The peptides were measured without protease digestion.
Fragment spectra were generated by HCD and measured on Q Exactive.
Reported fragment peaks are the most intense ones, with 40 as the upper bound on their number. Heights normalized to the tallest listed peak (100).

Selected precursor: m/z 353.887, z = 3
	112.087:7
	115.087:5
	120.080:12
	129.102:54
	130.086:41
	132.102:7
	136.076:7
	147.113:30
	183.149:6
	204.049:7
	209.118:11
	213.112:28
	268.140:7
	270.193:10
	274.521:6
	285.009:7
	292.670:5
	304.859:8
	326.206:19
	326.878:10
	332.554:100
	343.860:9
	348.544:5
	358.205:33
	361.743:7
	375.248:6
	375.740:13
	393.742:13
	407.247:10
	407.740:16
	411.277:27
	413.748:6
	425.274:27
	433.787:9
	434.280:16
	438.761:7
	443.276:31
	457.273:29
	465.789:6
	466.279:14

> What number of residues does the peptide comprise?
9 residues.

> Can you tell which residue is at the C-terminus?
Lysine [K].

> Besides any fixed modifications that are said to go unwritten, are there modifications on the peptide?
Yes, as follows: oxidation on M3.

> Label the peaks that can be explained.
{"y1": 147.113, "b2": 270.193, "b3^2": 209.118, "b6^2": 358.205, "b7^2": 407.740, "b8^2": 457.273, "y1-18": 129.102, "y1-17": 130.086, "precursor-64^3": 332.554, "imm. R-17": 112.087}

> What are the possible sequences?
- RLM(ox)AARVVK, 0.99

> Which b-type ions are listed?
b2, b3, b6, b7 and b8.

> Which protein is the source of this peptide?
ATP-binding cassette sub-family E member 1 (ABCE1, P61221), residues 497 to 505.

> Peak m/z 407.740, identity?
That peak, m/z 407.740, is b7^2: the first 7 residues (RLMAARV), charge 2+.